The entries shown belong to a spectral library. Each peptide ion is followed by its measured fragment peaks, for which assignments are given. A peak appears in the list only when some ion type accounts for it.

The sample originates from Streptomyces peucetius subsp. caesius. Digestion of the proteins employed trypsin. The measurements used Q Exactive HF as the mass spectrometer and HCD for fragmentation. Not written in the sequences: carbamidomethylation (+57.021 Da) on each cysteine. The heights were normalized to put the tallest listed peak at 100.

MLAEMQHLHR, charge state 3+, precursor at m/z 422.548
{102.055, 19} [immonium E]
{104.053, 67} [immonium M]
{110.072, 33} [immonium H]
{112.087, 13} [immonium R-NH3]
{158.092, 13} [y1-NH3]
{175.119, 85} [y1]
{217.137, 100} [a2]
{218.138, 7} [a2 isotope]
{281.662, 9} [y4²⁺]
{312.176, 35} [y2]
{411.214, 13} [y6²⁺]
{425.265, 28} [y3]
{466.727, 14} [y7-H2O²⁺]
{475.736, 8} [y7²⁺]
{511.251, 22} [y8²⁺]
{562.323, 38} [y4]
{567.789, 9} [y9²⁺]
{821.419, 13} [y6]
{932.466, 8} [y7-H2O]
{950.466, 9} [y7]
Est. probability: 0.99